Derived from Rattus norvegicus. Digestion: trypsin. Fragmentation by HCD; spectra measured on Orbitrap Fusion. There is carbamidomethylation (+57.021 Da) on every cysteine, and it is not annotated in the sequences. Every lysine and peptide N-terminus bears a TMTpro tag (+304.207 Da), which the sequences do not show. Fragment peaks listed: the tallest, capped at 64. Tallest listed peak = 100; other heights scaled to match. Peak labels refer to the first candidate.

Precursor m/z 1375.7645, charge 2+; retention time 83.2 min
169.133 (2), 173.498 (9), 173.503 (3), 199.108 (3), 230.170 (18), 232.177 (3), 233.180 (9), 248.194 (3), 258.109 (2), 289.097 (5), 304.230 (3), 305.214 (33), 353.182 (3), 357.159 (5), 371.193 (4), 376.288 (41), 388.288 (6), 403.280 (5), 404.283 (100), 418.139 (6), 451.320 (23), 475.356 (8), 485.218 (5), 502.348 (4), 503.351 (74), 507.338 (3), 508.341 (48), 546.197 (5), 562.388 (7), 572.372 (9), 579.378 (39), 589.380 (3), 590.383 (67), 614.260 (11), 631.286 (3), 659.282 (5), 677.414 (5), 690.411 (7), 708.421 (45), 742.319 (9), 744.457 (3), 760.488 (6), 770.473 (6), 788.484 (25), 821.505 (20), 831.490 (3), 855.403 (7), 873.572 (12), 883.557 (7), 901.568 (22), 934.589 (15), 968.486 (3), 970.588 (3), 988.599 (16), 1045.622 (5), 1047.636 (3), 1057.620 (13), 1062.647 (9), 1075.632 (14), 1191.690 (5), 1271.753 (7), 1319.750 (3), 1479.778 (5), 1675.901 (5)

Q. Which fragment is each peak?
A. internal PT = 199.108, internal QE = 258.109, internal CQ = 289.097, whole tag = 305.214, internal EQL-H2O = 353.182, internal PVC = 357.159, internal EQL = 371.193, a(1) = 376.288, b(1) = 404.283, internal CQE = 418.139, y(1) = 451.320, a(2) = 475.356, internal PVCQ = 485.218, b(2) = 503.351, y(2) = 508.341, internal CQEQ = 546.197, a(3) = 562.388, b(3)-H2O = 572.372, y(3) = 579.378, b(3) = 590.383, internal PVCQE = 614.260, y(4)-H2O = 690.411, y(4) = 708.421, internal PVCQEQ = 742.319, a(5) = 760.488, b(5)-H2O = 770.473, b(5) = 788.484, y(5) = 821.505, a(6) = 873.572, b(6)-H2O = 883.557, b(6) = 901.568, y(6) = 934.589, b(7)-H2O = 970.588, b(7) = 988.599, y(7)-NH3 = 1045.622, a(8) = 1047.636, b(8)-H2O = 1057.620, y(7) = 1062.647, b(8) = 1075.632, y(8) = 1191.690, b(10) = 1271.753, y(9) = 1319.750, y(10) = 1479.778, y(12) = 1675.901

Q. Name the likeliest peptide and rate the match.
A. VVSPTISSPVCQEQLIEAGK
Est. probability: 99%

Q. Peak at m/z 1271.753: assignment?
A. Assignment for m/z 1271.753: b(10), i.e. the first 10 residues (VVSPTISSPV), charge 1+.